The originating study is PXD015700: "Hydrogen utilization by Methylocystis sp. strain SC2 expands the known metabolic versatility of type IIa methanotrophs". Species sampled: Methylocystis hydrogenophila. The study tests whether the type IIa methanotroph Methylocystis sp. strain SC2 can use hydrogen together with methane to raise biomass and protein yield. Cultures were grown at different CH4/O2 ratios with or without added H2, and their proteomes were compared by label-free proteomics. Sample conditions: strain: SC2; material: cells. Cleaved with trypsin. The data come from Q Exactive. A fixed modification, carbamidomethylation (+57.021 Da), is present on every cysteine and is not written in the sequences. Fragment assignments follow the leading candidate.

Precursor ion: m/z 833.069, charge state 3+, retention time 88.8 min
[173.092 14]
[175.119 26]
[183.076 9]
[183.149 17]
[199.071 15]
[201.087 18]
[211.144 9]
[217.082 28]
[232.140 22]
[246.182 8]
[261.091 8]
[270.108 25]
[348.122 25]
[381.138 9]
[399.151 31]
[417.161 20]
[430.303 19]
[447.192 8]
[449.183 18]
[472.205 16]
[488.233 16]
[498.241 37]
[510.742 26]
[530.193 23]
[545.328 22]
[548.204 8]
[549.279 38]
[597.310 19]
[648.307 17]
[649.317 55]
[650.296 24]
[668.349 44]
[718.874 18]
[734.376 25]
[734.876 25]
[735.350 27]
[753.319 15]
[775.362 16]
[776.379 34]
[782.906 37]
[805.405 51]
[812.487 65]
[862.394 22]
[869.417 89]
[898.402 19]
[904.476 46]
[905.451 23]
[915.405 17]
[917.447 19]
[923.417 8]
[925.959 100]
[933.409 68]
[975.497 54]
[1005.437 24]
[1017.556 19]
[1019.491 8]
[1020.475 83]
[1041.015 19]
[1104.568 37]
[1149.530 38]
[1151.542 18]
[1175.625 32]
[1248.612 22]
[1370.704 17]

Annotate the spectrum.
175.119  y1
232.140  y2
498.241  y4
597.310  y5
668.349  y6
805.405  y7
904.476  y8
1017.556  y9
1175.625  y11
718.874  y13^2
776.379  y14^2
869.417  y16^2
925.959  y17^2
975.497  y18^2
201.087  b2
548.204  b5
917.447  y17-17^2
183.076  b2-18
530.193  b5-18
173.092  a2
348.122  int AEM(ox)
447.192  int AEM(ox)V

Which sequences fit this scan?
* EAAEM(ox)VLADDNFASIVHAVHEGR, good

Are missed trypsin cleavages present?
No site was missed.

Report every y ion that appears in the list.
y1, y2, y4, y5, y6, y7, y8, y9, y11, y13, y14, y16, y17 and y18.